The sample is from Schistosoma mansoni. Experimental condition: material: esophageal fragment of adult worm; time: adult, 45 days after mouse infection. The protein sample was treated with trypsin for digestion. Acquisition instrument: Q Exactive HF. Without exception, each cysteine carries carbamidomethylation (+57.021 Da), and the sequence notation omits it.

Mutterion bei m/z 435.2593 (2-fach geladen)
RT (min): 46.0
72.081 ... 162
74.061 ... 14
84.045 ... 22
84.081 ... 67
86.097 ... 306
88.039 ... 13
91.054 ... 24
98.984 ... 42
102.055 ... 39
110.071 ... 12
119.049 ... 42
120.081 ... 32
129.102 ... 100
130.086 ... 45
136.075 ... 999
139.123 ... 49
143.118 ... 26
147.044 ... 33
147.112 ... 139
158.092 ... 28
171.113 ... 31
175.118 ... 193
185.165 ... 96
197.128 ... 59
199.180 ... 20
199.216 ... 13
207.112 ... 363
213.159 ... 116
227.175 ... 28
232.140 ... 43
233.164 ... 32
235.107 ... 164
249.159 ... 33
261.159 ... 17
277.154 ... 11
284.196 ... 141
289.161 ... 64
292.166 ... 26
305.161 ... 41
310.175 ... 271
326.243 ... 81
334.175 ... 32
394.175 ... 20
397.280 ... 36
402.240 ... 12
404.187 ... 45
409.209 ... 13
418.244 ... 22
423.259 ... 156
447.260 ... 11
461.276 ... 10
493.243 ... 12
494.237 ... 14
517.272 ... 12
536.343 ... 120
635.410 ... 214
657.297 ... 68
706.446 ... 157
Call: YAVLLYK
Reliability: very strong, 99%
Other contenders: none in contention
PTMs: none; Precursor mass error: -2.1 ppm; Bonds covered: 6 of 6; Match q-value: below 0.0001; Neutral mass: 868.504 Da; Stretches of unproven order: none
Peaks accounted for:
  72.081 Imm-V
  84.081 Imm-K-NH3
  86.097 Imm-L/I
  129.102 y1-H2O
  130.086 y1-NH3
  136.075 Imm-Y
  143.118 internal-AV-CO
  147.112 y1
  171.113 internal-AV
  185.165 internal-VL-CO
  199.180 internal-LL-CO
  207.112 a2
  213.159 internal-VL
  227.175 internal-LL
  235.107 b2
  249.159 internal-LY-CO
  277.154 internal-LY
  284.196 internal-AVL
  292.166 y2-H2O
  310.175 y2
  326.243 internal-VLL
  334.175 b3
  397.280 internal-AVLL
  423.259 y3
  447.260 b4
  536.343 y4
  635.410 y5
  706.446 y6